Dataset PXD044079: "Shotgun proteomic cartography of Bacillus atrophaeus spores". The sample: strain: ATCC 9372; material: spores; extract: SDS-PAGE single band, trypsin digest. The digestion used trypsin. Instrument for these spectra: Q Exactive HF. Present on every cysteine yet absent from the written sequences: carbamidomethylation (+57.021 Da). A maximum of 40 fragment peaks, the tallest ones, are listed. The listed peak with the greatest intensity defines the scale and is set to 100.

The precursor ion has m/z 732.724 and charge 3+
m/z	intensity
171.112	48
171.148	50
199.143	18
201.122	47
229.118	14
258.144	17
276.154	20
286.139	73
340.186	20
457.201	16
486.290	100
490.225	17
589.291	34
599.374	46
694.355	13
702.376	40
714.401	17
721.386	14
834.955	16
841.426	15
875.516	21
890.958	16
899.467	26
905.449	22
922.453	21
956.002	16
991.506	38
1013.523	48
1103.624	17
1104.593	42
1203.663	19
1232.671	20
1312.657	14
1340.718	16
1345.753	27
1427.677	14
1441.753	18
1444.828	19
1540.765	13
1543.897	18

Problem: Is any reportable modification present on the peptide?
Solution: The answer is no.

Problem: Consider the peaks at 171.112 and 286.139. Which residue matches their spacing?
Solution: Taking the difference yields 115.027, in agreement with aspartate (D), residue mass 115.027.

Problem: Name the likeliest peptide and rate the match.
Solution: GIDIENITHVINYDLPLEK
Confidence: 99%
Other contenders: none

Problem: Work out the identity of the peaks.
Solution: {"y4": 486.290, "b3": 286.139, "b2": 171.112, "y17^2+": 1013.523, "internal-ID-CO": 201.122, "y5": 599.374, "y9": 1104.593, "y8": 991.506, "y15^2+": 899.467, "internal-PLE": 340.186, "y2": 276.154, "y10": 1203.663, "y12": 1441.753, "a3": 258.144, "y6": 714.401, "y14^2+": 834.955, "y15-NH3^2+": 890.958, "y11": 1340.718, "y12^2+": 721.386, "internal-ID": 229.118}
Apparently also in the isolation window: VVDNNIVVLEDLTLDAVKTK (3+, m/z 733.42): b2 199.143, y8 875.516, y10 1103.624, y11 1232.671, y12 1345.753, y13 1444.828, y14 1543.897